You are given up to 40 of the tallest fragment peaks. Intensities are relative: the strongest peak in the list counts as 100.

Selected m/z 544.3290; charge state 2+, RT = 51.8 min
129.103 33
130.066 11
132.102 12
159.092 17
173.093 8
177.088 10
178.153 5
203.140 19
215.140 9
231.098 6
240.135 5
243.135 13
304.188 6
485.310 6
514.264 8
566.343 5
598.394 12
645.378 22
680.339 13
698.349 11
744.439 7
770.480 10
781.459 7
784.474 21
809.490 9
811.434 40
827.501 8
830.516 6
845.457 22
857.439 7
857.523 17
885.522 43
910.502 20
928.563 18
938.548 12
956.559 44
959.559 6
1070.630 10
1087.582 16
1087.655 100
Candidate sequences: {"KEKVLWTAI": "99%"}
Modifications: none
Calculated mass: 1086.6437 Da
Error: -0.3 ppm
Intensity explained: 52%
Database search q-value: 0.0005
Source protein: Protein transport protein Sec61 subunit alpha isoform 1 (SEC61A1, P61619)
Taxon: Homo sapiens
Annotated peaks: y1 132.102 | immonium W 159.092 | y2 203.140 | b2-H2O 240.135 | y3 304.188 | b4 485.310 | b5 598.394 | b6 784.474 | y7 830.516 | a7 857.523 | b7 885.522 | a8 928.563 | b8-H2O 938.548 | b8 956.559 | y8 959.559 | precursor 1087.655

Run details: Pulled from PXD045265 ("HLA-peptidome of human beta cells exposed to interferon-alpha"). Source organism: Homo sapiens. The sample: strain: ECN90 beta-cell line; material: pancreatic beta cells; treatment: interferon-alpha; fraction: odd HPLC fractions pool. The experiment did not involve protease digestion of the sample. Note that the instrument was Q Exactive HF.